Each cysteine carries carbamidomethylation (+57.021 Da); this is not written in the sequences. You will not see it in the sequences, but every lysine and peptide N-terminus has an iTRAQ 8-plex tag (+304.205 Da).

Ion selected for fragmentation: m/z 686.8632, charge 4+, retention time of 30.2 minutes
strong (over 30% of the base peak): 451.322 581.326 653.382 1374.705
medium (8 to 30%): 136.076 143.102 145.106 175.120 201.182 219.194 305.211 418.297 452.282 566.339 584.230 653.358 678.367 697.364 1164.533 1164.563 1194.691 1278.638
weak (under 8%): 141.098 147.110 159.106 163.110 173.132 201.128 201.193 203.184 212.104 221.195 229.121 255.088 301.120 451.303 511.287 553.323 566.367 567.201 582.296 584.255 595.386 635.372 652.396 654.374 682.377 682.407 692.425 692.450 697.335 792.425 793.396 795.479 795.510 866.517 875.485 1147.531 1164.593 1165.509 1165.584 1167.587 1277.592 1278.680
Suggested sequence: FEPNQEDLILQGDSSISN(deam)K isolated at M+1
P(correct): 0.80
Close rivals: nothing close
Explained peaks:
m/z 581.326: b(2)
m/z 653.382: y(3)
m/z 451.322: y(1)
m/z 452.282: b(1)
m/z 566.339: y(2)
m/z 584.230: PNQED internal
m/z 1164.533: b(7)
m/z 678.367: b(3)
m/z 792.425: b(4)
m/z 553.323: a(2)
m/z 1147.531: b(7)-NH3
m/z 635.372: y(3)-H2O

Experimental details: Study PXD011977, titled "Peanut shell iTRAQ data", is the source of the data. The sample was prepared from Arachis hypogaea. The sample: run type: fraction series; material: shell; extract: high-pH reversed-phase peptide fraction; itraq channels: mixed treatment conditions. Digestion of the proteins employed trypsin. Which instrument? TripleTOF 5600.